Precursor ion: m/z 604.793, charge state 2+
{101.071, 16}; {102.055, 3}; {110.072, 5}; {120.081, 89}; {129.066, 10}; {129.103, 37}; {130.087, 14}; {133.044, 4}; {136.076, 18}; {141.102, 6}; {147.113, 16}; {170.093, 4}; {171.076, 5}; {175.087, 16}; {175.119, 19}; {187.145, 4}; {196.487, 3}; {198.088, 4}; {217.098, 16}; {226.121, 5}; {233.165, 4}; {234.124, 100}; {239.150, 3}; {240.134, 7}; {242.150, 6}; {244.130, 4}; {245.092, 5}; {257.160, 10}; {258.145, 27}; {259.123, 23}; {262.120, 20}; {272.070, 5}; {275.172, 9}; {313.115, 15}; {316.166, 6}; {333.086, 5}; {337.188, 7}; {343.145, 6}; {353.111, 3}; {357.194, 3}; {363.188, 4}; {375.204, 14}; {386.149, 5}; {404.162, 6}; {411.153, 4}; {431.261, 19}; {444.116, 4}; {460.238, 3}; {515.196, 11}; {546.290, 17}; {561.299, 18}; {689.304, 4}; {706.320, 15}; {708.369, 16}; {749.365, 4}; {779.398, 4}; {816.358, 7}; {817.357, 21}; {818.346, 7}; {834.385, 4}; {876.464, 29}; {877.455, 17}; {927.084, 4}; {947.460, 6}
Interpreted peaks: 147.11 y1 | 275.17 y2 | 431.26 y4 | 546.29 y5 | 706.32 y6 | 834.39 y7 | 947.46 y8 | 262.12 b2 | 375.20 b3 | 129.10 y1-H2O | 130.09 y1-NH3 | 257.16 y2-H2O | 258.15 y2-NH3 | 817.36 y7-NH3 | 245.09 b2-NH3 | 357.19 b3-H2O | 234.12 a2 | 242.15 int. LQ | 333.09 int. C[+57.0215]N[+0.9840]G | 101.07 imm Q | 120.08 imm F | 133.04 imm C(cam)
Candidates, best first:
1. NFLQC[+57.0215]N[+0.9840]GVQK (99%)
Formula: C51H81N15O17S | Calculated mass: 1207.5656 Da | Cleavages seen: 7 of 9 | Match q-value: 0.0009

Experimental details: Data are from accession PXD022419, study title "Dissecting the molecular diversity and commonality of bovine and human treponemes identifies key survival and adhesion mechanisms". Experimental condition: material: cell pellet. Digested with trypsin. The experiment used Q Exactive as its mass spectrometer.